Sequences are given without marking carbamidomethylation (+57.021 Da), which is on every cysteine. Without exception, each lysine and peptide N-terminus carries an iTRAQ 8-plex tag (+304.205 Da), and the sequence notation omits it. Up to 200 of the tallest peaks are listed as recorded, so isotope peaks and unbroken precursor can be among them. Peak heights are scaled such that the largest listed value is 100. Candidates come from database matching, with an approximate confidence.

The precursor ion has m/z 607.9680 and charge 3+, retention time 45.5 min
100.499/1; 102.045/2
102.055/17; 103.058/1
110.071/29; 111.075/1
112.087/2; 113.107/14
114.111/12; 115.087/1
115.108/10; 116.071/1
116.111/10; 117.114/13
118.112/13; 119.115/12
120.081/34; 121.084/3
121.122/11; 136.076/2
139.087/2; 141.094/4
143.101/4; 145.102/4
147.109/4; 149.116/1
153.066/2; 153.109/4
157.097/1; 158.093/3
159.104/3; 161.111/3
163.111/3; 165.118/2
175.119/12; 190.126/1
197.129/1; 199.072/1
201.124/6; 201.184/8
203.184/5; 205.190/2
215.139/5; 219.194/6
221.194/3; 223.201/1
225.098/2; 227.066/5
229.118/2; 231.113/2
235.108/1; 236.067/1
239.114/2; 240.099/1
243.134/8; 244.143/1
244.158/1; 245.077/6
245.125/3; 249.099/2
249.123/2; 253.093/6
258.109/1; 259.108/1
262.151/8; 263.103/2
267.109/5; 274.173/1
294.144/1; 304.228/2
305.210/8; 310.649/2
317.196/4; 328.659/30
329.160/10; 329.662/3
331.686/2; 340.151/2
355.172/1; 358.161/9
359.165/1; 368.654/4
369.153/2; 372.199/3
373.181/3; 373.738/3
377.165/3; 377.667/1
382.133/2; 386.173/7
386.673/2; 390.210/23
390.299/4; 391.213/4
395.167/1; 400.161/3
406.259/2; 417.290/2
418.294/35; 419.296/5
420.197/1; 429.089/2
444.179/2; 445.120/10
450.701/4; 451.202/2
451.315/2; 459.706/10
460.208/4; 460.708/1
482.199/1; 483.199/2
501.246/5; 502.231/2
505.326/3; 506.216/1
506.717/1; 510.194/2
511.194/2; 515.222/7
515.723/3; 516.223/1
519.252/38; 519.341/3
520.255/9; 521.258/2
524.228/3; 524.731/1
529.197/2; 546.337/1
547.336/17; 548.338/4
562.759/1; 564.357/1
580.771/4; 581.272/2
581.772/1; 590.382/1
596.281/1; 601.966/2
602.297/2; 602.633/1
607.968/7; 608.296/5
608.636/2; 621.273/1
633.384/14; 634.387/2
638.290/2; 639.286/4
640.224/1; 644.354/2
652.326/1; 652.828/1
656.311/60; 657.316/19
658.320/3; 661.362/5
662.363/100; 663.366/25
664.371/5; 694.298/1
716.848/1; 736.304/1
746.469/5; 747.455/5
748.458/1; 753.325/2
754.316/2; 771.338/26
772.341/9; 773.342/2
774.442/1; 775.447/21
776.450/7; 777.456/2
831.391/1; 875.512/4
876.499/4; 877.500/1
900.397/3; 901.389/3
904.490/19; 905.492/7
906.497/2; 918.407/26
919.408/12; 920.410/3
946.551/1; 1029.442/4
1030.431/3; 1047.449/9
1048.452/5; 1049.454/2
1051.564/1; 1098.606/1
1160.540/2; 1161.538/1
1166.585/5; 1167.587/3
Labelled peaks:
ion	m/z
y1 +R	175.12
y2 +S	262.15
y3 +Q	390.21
y4 +E	519.25
y5 +H	656.31
y5^2	328.66
y6 +D	771.34
y6^2	386.17
y7 +F	918.41
y7^2	459.71
y8 +E	1047.45
y8^2	524.23
y9 +L	1160.54
y9^2	580.77
y10^2 +D	638.29
b1 +L	418.29
b2 +E	547.34
b3 +D	662.36
b4 +L	775.45
b5 +E	904.49
b6 +F	1051.56
b7 +D	1166.59
b8^2 +H	652.33
b9^2 +E	716.85
y1-17	158.09
y2-18	244.14
y2-17	245.13
y3-18	372.20
y3-17	373.18
y4-18	501.25
y5-17	639.29
y6-18	753.33
y6-17	754.32
y6-18^2	377.17
y7-18	900.40
y7-18^2	450.70
y8-18	1029.44
y8-17	1030.43
y8-18^2	515.22
y11-17^2	694.30
b3-18	644.35
a1	390.30
a2	519.34
a4	747.46
a5	876.50
parent-18^3	601.97
parent^3	607.97
internal-DL-28	201.12
internal-LE-28	215.14
internal-DH-28	225.10
internal-ED-18	227.07
internal-DL	229.12
internal-FD-28	235.11
internal-HE-28	239.11
internal-EQ-18	240.10
internal-LE	243.13
internal-ED	245.08
internal-HE-18	249.10
internal-DH	253.09
internal-EQ	258.11
internal-FD	263.10
internal-HE	267.11
internal-EDL-18	340.15
internal-EDL	358.16
internal-DHE	382.13
internal-HEQ	395.17
internal-FDH	400.16
internal-HEQS	482.20
internal-DHEQ	510.19
internal-EFDH	529.20
immonium E	102.06
immonium H	110.07
immonium R-17	112.09
whole tag	305.21
tag reporter	113.11
tag reporter	114.11
tag reporter	115.11
tag reporter	116.11
tag reporter	117.11
tag reporter	118.11
tag reporter	119.12
tag reporter	121.12
immonium E+i	103.06
immonium H+i	111.08
y5^2+i	329.16
y5^2+2i	329.66
internal-EDL+i	359.17
y6-18^2+i	377.67
y6^2+i	386.67
y3+i	391.21
b1+i	419.30
y7-18^2+i	451.20
y7^2+i	460.21
y7^2+2i	460.71
y8-18^2+i	515.72
y8-18^2+2i	516.22
y4+i	520.26
y4+2i	521.26
y8^2+i	524.73
b2+i	548.34
y9^2+i	581.27
y9^2+2i	581.77
parent-18^3+i	602.30
parent-18^3+2i	602.63
parent^3+i	608.30
parent^3+2i	608.64
b8^2+i	652.83
y5+i	657.32
y5+2i	658.32
b3+i	663.37
b3+2i	664.37
a4+i	748.46
y6+i	772.34
y6+2i	773.34
b4+i	776.45
b4+2i	777.46
a5+i	877.50
y7-18+i	901.39
b5+i	905.49
b5+2i	906.50
y7+i	919.41
y7+2i	920.41
y8+i	1048.45
y8+2i	1049.45
y9+i	1161.54
b7+i	1167.59
Peptide: LEDLEFDHEQSR (confident)
Modifications: only the fixed ones
Monoisotopic mass: 1820.8848 Da
Error: -1.4 ppm
Bond coverage: 11 of 11
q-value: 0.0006
Source protein: BICD cargo adaptor 1 (Bicd1, A0A8I5ZKI9)
Observed mass: 1820.882 Da
Order taken from the database: none

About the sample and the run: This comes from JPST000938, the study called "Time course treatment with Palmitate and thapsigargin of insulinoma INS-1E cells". The sample is from Rattus rattus. Sample conditions: material: INS-1E insulinoma cells; strain: INS-1E. Digestion protease: trypsin. Fragmentation: HCD; instrument: LTQ Orbitrap Velos.